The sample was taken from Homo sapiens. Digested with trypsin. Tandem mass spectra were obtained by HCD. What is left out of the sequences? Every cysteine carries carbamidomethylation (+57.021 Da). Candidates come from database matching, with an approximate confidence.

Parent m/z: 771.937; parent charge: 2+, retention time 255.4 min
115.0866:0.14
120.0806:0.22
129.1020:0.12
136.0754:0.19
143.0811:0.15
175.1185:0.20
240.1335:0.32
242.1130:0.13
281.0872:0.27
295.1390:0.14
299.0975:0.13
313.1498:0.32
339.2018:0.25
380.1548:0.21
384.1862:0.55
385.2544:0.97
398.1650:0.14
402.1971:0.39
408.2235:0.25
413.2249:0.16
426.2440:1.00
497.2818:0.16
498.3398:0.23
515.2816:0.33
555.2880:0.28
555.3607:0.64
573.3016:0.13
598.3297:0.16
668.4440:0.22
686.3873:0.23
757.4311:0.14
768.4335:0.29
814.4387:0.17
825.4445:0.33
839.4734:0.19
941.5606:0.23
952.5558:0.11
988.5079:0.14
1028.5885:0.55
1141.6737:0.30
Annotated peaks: y(1) +R = 175.1185, y(3) +PL = 385.2544, y(4) +L = 498.3398, y(5) +G = 555.3607, y(6) +L = 668.4440, y(8) +CL = 941.5606, y(9) +S = 1028.5885, y(10) +L = 1141.6737, b(1) +(carb)-V = 143.0811, b(4) +STA = 402.1971, b(5) +L = 515.2816, b(9) = 988.5079, b(3)-H2O = 313.1498, b(4)-H2O = 384.1862, a(1) = 115.0866
Top candidate: (carb)-VSTALSCLLGLPLR, probability 0.99
Elemental formula: C67H119N19O20S
Calculated mass: 1541.8599 Da
Matched intensity: 48%
Organism: Homo sapiens
Observed mass: 1541.859 Da